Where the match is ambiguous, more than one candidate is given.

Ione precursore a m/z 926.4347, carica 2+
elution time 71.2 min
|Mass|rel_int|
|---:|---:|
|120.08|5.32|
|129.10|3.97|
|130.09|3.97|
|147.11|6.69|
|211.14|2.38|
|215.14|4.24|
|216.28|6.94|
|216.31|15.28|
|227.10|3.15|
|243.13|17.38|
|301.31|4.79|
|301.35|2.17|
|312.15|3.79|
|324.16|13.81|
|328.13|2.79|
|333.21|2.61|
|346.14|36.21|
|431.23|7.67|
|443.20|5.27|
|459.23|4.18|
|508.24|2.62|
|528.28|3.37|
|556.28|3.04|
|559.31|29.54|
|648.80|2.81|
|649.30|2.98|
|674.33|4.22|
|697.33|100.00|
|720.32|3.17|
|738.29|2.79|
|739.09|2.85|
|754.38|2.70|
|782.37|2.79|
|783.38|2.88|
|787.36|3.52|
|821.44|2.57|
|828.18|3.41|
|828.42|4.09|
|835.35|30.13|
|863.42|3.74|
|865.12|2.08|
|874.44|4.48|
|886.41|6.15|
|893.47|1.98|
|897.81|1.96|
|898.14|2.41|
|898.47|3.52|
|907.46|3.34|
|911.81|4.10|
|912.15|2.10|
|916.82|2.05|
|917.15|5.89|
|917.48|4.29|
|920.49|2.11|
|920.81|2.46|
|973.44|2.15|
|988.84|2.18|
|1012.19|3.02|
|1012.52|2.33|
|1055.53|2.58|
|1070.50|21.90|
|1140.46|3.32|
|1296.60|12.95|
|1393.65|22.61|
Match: LECLPPEPSPDDPESVK (prob. 99%)
Mods: none; Molecular formula: C80H126N18O30S; Calculated monoisotopic mass: 1850.8608 Da; Error: -3.2 ppm; Backbone bonds with an ion: 11 of 16; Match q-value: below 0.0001; Protein match: FAS-associated factor 2 (Faf2, Q3TDN2); Protein positions: 347-363; Organism: Mus musculus; Observed mass: 1850.855 Da; Residues whose order the peaks leave open: L1-E2, P6-E7, P10-D11, P13-E14, S15-V16
Assignments:
y1+: 147.11
y3+: 333.21
y5+: 559.31
y6+: 674.33
y8+: 886.41
y9+: 973.44
y10+: 1070.50
y12+: 1296.60
y12++: 648.80
y13+: 1393.65
y13++: 697.33
b2+: 243.13
b3+: 346.14
b4+: 459.23
b5+: 556.28
b7+: 782.37
y1-H2O+: 129.10
y1-NH3+: 130.09
b3-H2O+: 328.13
a2+: 215.14
a4+: 431.23
a5+: 528.28
a7+: 754.38
internal LP: 211.14
internal PE: 227.10
internal PPE: 324.16
internal ECLP: 443.20
internal PPEPS: 508.24
y12++ M+1: 649.30

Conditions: Sample: Mus musculus. The sample: strain: C57BL/10J; extract: SDS lysate, MED FASP LysC and trypsin digest. The sample was digested using trypsin. Fragmentation: HCD; instrument: Q Exactive HF.